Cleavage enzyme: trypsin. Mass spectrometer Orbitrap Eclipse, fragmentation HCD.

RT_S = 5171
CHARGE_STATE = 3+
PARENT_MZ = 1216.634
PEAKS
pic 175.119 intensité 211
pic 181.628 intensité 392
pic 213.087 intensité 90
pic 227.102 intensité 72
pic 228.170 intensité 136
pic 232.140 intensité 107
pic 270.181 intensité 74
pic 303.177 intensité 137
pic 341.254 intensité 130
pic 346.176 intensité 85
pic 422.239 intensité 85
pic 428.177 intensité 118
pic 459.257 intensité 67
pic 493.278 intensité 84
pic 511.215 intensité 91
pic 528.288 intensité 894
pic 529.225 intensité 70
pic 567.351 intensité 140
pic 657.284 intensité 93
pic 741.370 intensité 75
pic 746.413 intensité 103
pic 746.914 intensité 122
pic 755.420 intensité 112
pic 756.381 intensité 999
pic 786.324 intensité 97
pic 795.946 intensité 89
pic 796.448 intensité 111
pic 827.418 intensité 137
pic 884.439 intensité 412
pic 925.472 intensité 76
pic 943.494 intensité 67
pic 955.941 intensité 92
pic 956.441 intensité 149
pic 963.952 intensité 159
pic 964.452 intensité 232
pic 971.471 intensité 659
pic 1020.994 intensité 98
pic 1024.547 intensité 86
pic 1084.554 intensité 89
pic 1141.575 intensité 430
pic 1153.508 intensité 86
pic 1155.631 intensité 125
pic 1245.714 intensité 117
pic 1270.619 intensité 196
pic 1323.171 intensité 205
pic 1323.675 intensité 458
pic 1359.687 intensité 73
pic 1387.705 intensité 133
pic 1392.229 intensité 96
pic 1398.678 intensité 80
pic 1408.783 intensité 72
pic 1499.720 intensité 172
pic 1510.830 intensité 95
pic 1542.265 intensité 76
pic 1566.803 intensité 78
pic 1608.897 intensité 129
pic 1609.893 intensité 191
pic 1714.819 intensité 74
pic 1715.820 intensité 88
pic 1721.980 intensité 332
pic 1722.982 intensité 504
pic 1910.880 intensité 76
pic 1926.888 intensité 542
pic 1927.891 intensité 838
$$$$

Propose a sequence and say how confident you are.
VKIPEPPVQASVYTVIPDSQTQEGLSGAPMPGAAGR (confidence 0.99)

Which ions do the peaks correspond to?
175.119 (y1); 232.140 (y2); 303.177 (y3); 528.288 (y6); 756.381 (y8); 827.418 (y9); 884.439 (y10); 971.471 (y11); 1084.554 (y12); 1141.575 (y13); 1270.619 (y14); 1398.678 (y15); 1499.720 (y16); 1714.819 (y18); 1926.888 (y20); 963.952 (y20²⁺); 228.170 (b2); 341.254 (b3); 567.351 (b5); 1245.714 (b12); 1408.783 (b13); 755.420 (b14²⁺); 1608.897 (b15); 1721.980 (b16); 746.413 (b14-H2O²⁺); 795.946 (b15-H2O²⁺); 213.087 (internal-PD); 227.102 (internal-PE); 422.239 (internal-PPVQ); 428.177 (internal-PDSQ); 493.278 (internal-PPVQA); 529.225 (internal-PDSQT); 657.284 (internal-PDSQTQ); 746.914 (b14-H2O²⁺ M+1); 796.448 (b15-H2O²⁺ M+1); 964.452 (y20²⁺ M+1); 1609.893 (b15 M+1); 1715.820 (y18 M+1); 1722.982 (b16 M+1); 1927.891 (y20 M+1)

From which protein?
Protein AHNAK2 isoform X2 (Ahnak2, A0A9J7FZR3), residues 5963 to 5998 (other genes whose proteins hold it: 3).